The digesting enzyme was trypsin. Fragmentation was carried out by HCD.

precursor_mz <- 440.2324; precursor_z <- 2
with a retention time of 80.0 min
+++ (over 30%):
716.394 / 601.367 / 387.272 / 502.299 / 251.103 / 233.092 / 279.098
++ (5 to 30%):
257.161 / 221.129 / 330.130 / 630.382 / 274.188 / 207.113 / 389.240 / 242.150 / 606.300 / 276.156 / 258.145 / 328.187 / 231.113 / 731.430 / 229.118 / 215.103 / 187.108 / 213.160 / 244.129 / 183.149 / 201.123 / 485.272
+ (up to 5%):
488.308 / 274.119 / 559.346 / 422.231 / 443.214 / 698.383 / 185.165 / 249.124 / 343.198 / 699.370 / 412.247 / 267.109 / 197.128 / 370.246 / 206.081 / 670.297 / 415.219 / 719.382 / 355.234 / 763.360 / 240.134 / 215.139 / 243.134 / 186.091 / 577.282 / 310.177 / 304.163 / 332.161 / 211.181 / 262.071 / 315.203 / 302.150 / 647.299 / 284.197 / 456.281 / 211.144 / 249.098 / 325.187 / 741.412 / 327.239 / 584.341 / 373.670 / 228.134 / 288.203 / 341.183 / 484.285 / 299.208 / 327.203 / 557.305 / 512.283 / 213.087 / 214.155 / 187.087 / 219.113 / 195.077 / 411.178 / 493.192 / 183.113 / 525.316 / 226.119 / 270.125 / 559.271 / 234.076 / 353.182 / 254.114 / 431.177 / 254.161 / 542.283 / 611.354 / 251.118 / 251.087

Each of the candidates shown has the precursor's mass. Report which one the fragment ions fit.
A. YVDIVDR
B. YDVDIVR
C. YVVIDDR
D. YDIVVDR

The peptide is YDVDIVR (B).

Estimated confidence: secure, 99%
Interpreted peaks: 185.165 (int. IV-CO) | 187.108 (int. DV-CO) | 201.123 (int. DI-CO) | 213.160 (int. IV) | 215.103 (int. DV) | 229.118 (int. DI) | 251.103 (a2) | 257.161 (y2-NH3) | 274.188 (y2) | 279.098 (b2) | 328.187 (int. VDI) | 330.130 (int. DVD) | 370.246 (y3-NH3) | 387.272 (y3) | 443.214 (int. DVDI) | 484.285 (y4-H2O) | 485.272 (y4-NH3) | 493.192 (b4) | 502.299 (y4) | 584.341 (y5-NH3) | 601.367 (y5) | 698.383 (y6-H2O) | 699.370 (y6-NH3) | 716.394 (y6)
Probably co-isolated: FTAAVLEK [z=2] - 249.124 (b2) | 276.156 (y2) | 389.240 (y3) | 488.308 (y4) | 559.346 (y5) | 630.382 (y6) | 731.430 (y7)